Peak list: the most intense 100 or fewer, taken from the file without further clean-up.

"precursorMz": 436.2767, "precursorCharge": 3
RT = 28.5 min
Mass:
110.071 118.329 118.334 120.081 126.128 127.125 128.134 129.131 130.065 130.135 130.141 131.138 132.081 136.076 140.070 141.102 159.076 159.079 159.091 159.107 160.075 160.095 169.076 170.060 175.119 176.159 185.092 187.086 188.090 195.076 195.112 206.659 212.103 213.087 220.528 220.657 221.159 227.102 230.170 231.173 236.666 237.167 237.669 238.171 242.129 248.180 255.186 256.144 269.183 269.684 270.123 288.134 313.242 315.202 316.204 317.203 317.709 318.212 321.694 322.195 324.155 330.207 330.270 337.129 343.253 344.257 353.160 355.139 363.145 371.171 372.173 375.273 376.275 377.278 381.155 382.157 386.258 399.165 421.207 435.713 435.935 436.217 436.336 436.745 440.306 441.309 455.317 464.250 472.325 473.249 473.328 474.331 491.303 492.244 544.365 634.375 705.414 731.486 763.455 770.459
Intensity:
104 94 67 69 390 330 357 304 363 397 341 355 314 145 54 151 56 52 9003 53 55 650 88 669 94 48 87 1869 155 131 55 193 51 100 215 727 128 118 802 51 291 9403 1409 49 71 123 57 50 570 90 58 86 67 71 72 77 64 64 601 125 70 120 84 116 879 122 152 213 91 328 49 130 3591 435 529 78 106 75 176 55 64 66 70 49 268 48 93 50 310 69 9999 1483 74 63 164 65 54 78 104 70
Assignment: [TMT6plex]-LPPPEAPK[TMT6plex]
Posterior probability: 99%
Theoretical neutral mass: 1305.8062 Da; Precursor error: +1.6 ppm; Backbone bonds with an ion: 6 of 7
Fragment matches:
m/z 376.275: y1
m/z 473.328: y2
m/z 237.167: y2++
m/z 544.365: y3
m/z 770.459: y5
m/z 322.195: y7+++
m/z 343.253: b1
m/z 440.306: b2
m/z 763.455: b5
m/z 455.317: y2-H2O
m/z 195.112: int. PP
m/z 227.102: int. PE
m/z 324.155: int. PPE
m/z 421.207: int. PPPE
m/z 492.244: int. PPPEA
m/z 230.170: tag ion
m/z 126.128: reporter ion
m/z 127.125: reporter ion
m/z 128.134: reporter ion
m/z 129.131: reporter ion
m/z 130.135: reporter ion
m/z 130.141: reporter ion
m/z 131.138: reporter ion
m/z 231.173: tag ion isotope
m/z 237.669: y2++ isotope
m/z 238.171: y2++ 2nd isotope
m/z 344.257: b1 isotope
m/z 377.278: y1 isotope
m/z 441.309: b2 isotope
m/z 474.331: y2 isotope

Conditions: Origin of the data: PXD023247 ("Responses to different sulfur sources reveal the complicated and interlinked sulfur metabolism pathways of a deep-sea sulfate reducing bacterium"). The material is from Oceanidesulfovibrio marinus. The sample: run type: fraction series; strain: CS1; material: cells. Digestion: trypsin. Which instrument and fragmentation? Q Exactive Plus and HCD.